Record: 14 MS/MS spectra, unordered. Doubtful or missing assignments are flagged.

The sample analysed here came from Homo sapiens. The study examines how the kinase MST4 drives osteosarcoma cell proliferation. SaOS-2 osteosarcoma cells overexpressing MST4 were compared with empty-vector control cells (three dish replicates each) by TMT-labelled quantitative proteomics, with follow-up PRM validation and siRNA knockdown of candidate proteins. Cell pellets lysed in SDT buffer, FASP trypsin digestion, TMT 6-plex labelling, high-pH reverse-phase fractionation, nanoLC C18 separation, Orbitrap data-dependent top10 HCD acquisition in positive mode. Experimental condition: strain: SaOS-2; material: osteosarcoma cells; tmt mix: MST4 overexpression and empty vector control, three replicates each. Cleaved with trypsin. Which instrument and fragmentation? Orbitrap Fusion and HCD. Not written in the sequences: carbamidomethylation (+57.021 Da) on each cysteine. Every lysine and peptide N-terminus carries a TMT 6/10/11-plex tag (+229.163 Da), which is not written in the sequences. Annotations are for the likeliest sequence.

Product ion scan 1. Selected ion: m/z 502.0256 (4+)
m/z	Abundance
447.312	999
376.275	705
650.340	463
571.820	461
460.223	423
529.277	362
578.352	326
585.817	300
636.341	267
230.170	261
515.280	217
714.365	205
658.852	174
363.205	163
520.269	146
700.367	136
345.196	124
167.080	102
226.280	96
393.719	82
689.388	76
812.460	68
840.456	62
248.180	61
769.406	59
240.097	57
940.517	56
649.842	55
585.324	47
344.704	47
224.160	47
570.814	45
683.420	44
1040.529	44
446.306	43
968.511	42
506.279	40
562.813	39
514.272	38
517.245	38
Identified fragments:
376.275  y1
447.312  y2
224.160  y2^2+
578.352  y3
345.196  b1
460.223  b2
517.245  b3
393.719  b5^2+
529.277  b8^2+
585.817  b9^2+
650.340  b10^2+
714.365  b11^2+
689.388  y4-NH3
769.406  b5-NH3
520.269  b8-H2O^2+
230.170  intact tag
Assignment: DN[+0.9840]GIRPSSLEQMAK
Probability: 0.99
Also possible: none
Theoretical neutral mass: 2004.0716 Da
Residues the ladder does not order: I4-R5, P6-S8

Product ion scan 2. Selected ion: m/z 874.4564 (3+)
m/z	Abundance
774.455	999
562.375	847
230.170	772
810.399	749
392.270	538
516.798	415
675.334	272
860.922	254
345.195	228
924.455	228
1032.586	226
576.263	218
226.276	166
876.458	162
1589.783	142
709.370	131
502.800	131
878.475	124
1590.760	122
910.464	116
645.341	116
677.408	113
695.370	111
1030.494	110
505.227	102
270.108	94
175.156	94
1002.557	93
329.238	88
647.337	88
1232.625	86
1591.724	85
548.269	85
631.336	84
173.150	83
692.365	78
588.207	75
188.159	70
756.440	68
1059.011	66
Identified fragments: nothing assigned
Assignment: unknown

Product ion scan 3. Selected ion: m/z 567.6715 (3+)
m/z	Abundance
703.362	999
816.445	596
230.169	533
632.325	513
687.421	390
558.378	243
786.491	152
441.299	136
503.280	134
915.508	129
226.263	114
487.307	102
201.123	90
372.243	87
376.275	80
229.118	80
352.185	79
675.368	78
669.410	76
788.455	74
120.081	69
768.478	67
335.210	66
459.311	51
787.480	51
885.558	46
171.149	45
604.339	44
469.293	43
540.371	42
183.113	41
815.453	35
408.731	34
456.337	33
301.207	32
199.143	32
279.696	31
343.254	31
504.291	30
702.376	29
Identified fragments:
376.275  y1
459.311  y2
558.378  y3
279.696  y3^2+
687.421  y4
786.491  y5
885.558  y6
301.207  b1
372.243  b2
503.280  b3
632.325  b4
703.362  b5
816.445  b6
915.508  b7
441.299  y2-H2O
540.371  y3-H2O
669.410  y4-H2O
335.210  y4-H2O^2+
768.478  y5-H2O
675.368  a5
788.455  a6
171.149  VV-CO internal
183.113  VT[-18.0106] internal
199.143  VV internal
201.123  VE-CO internal
229.118  VE internal
230.169  intact tag
Assignment: AAMEALVVEVT[-18.0106]K
Probability: 0.90
Also possible: none
Theoretical neutral mass: 1699.9948 Da
Residues the ladder does not order: none

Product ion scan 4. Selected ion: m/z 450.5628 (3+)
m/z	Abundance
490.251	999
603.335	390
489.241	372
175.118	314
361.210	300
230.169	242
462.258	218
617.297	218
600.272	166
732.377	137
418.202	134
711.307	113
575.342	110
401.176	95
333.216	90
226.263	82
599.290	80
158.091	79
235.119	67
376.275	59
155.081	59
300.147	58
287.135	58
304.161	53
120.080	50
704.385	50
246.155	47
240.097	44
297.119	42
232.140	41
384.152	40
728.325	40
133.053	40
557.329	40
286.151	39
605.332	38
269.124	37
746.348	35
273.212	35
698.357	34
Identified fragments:
175.118  y1
304.161  y2
418.202  y3
489.241  y4
617.297  y5
361.210  b1
490.251  b2
603.335  b3
732.377  b4
158.091  y1-NH3
286.151  y2-H2O
287.135  y2-NH3
401.176  y3-NH3
599.290  y5-H2O
600.272  y5-NH3
300.147  y5-H2O^2+
728.325  y6-H2O
333.216  a1
462.258  a2
575.342  a3
704.385  a4
230.169  intact tag
Assignment: MELEQANER selected as M+1
Probability: 0.99
Also possible: none
Theoretical neutral mass: 1347.6656 Da
Residues the ladder does not order: none

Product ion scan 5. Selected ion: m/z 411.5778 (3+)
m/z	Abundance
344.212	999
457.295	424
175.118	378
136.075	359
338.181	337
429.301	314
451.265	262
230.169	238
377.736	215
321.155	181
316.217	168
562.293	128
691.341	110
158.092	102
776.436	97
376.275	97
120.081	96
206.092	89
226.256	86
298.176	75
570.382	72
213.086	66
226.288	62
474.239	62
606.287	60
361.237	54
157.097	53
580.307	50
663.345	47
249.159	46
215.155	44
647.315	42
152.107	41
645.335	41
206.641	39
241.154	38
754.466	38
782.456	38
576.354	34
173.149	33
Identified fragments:
175.118  y1
338.181  y2
451.265  y3
580.307  y4
663.345  y5
344.212  b1
457.295  b2
570.382  b3
782.456  b5
158.092  y1-NH3
321.155  y2-NH3
562.293  y4-H2O
645.335  y5-H2O
316.217  a1
429.301  a2
754.466  a5
213.086  T[-18.0106]E internal
136.075  imm(Y)
230.169  intact tag
Assignment: NILT[-18.0106]EIYR
Probability: 0.85
Also possible: none
Theoretical neutral mass: 1231.7128 Da
Residues the ladder does not order: none

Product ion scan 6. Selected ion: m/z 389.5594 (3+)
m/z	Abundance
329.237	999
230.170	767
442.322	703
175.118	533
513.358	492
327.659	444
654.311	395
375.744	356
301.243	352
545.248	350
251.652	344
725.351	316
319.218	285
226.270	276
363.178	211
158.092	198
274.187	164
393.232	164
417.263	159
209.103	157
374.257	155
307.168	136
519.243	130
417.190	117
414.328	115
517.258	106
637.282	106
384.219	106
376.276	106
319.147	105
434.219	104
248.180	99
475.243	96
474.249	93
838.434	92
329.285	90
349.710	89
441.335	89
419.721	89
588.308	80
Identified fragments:
175.118  y1
434.219  y3
517.258  y4
654.311  y5
327.659  y5^2+
725.351  y6
363.178  y6^2+
838.434  y7
419.721  y7^2+
329.237  b1
442.322  b2
513.358  b3
158.092  y1-NH3
417.190  y3-NH3
209.103  y3-NH3^2+
637.282  y5-NH3
319.147  y5-NH3^2+
301.243  a1
414.328  a2
230.170  intact tag
Assignment: VIAHT[-18.0106]QMR
Probability: 0.90
Also possible: none
Theoretical neutral mass: 1165.6593 Da
Residues the ladder does not order: Q6-M7

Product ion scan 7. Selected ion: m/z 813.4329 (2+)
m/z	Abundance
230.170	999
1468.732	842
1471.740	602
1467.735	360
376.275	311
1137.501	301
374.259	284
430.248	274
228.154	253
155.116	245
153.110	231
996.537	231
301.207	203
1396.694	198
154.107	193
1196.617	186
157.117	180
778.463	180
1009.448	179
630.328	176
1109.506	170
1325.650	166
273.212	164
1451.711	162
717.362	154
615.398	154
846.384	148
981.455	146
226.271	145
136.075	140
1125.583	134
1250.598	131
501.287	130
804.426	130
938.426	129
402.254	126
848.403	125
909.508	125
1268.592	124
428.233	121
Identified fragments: nothing assigned
Assignment: no peptide assigned

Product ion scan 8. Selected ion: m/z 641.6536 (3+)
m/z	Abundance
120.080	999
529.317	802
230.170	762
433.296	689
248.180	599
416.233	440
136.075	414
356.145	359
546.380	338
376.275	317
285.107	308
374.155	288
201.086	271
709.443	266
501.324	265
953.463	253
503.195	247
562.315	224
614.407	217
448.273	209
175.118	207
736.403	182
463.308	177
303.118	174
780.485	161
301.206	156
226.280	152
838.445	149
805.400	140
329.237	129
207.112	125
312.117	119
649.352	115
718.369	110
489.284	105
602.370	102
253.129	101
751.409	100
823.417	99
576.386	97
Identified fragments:
175.118  y1
751.409  y6
838.445  y7
953.463  y8
301.206  b1
448.273  b2
562.315  b3
649.352  b4
823.417  b6
718.369  b5-H2O
805.400  b6-H2O
120.080  imm(F)
230.170  intact tag
Assignment: AFNSSSFN[+0.9840]SNTFLTR
Probability: 0.98
Also possible: none
Theoretical neutral mass: 1921.9373 Da
Residues the ladder does not order: N10-T14

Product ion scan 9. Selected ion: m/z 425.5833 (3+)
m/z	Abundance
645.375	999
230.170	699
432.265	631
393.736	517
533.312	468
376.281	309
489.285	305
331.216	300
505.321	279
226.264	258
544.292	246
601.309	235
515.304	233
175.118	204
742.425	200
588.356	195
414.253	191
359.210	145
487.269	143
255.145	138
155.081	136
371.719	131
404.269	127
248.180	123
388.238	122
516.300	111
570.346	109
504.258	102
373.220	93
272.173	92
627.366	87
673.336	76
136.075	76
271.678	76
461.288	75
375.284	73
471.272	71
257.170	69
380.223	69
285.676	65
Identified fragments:
376.281  y1
588.356  y3
645.375  y4
742.425  y5
371.719  y5^2+
331.216  b1
432.265  b2
533.312  b3
570.346  y3-H2O
285.676  y3-H2O^2+
627.366  y4-H2O
414.253  b2-H2O
515.304  b3-H2O
404.269  a2
505.321  a3
155.081  PG internal
230.170  intact tag
Assignment: TTTPGET[-18.0106]K
Probability: 0.70
Also possible: TTTPGE[-18.0106]TK 0.20
Too few site-determining ions to place the modification firmly.

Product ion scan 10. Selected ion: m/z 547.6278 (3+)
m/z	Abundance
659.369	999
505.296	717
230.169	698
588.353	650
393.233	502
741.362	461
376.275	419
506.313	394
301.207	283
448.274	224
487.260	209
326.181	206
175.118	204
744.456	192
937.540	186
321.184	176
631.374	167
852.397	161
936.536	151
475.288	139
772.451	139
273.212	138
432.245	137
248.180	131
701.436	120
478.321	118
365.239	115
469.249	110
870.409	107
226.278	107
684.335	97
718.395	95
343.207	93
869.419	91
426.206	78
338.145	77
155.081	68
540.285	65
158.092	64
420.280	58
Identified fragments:
175.118  y1
343.207  y3
487.260  y5
684.335  y8
741.362  y9
869.419  y10
301.207  b1
448.274  b2
505.296  b3
659.369  b5
772.451  b6
158.092  y1-NH3
326.181  y3-NH3
469.249  y5-H2O
540.285  y6-H2O
852.397  y10-NH3
426.206  y10-H2O^2+
273.212  a1
420.280  a2
631.374  a5
744.456  a6
155.081  GP internal
230.169  intact tag
Assignment: AFGPGLQGGS[-18.0106]AGSPAR
Probability: 0.55
Also possible: AFGPGLQGGSAGS[-18.0106]PAR 0.25
Too few site-determining ions to place the modification firmly.

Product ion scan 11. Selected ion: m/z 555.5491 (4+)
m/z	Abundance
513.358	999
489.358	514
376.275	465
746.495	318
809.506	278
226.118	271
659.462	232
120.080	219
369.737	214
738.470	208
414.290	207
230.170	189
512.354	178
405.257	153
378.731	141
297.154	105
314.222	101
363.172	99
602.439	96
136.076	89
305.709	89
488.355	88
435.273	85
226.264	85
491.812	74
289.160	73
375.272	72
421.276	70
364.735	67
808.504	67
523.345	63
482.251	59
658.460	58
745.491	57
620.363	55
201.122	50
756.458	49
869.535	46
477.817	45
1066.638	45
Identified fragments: nothing assigned
Assignment: no peptide assigned

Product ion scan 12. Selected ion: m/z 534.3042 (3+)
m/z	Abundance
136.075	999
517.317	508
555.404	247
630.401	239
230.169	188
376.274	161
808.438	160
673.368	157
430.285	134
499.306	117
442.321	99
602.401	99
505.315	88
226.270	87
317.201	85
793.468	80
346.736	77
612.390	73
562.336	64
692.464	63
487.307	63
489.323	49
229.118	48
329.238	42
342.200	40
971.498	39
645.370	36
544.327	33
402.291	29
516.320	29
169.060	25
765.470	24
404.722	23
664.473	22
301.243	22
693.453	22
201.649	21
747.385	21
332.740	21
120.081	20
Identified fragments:
376.274  y1
505.315  y2
562.336  y3
645.370  y4
808.438  y5
404.722  y5^2+
971.498  y6
317.201  b1
430.285  b2
517.317  b3
630.401  b4
793.468  b5
487.307  y2-H2O
544.327  y3-H2O
499.306  b3-H2O
612.390  b4-H2O
402.291  a2
489.323  a3
602.401  a4
765.470  a5
136.075  imm(Y)
230.169  intact tag
Assignment: SISLYYT[-18.0106]GEK
Probability: 0.90
Also possible: none
Theoretical neutral mass: 1599.8914 Da
Residues the ladder does not order: none

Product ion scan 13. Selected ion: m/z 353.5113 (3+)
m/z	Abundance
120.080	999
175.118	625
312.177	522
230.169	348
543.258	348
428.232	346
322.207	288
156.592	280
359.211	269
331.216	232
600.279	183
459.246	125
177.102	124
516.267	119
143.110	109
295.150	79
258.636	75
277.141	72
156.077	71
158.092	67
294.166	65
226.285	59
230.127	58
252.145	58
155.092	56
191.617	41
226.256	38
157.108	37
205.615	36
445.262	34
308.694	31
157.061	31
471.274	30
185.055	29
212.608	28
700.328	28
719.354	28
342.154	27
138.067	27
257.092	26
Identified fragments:
175.118  y1
312.177  y2
156.592  y2^2+
459.246  y3
230.127  y3^2+
516.267  y4
258.636  y4^2+
359.211  b1
428.232  b2
543.258  b3
600.279  b4
157.108  y1-H2O
158.092  y1-NH3
294.166  y2-H2O
295.150  y2-NH3
331.216  a1
157.061  S[-18.0106]D-CO internal
185.055  S[-18.0106]D internal
342.154  GFH internal
120.080  imm(F)
230.169  intact tag
Assignment: ES[-18.0106]DGFHR
Probability: 0.60
Also possible: ESD[-18.0106]GFHR 0.30
Too few site-determining ions to place the modification firmly.

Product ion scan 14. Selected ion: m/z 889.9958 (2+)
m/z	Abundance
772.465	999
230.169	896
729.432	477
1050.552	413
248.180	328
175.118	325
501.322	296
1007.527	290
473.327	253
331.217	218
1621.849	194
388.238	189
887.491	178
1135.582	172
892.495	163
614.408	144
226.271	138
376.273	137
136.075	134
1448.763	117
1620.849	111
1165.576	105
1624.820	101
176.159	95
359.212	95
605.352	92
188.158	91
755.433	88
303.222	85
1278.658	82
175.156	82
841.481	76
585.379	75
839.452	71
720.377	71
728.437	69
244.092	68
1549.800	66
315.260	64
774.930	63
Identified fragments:
175.118  y1
772.465  y7
887.491  y8
1050.552  y9
1165.576  y10
1278.658  y11
1448.763  y13
331.217  b1
388.238  b2
501.322  b3
614.408  b4
729.432  b5
892.495  b6
1007.527  b7
1135.582  b8
755.433  y7-NH3
303.222  a1
473.327  a3
244.092  N[+0.9840]Q internal
136.075  imm(Y)
230.169  intact tag
Assignment: TGLIDYN[+0.9840]QLALTAR
Probability: 0.99
Also possible: none
Theoretical neutral mass: 1777.9777 Da
Residues the ladder does not order: L9-A13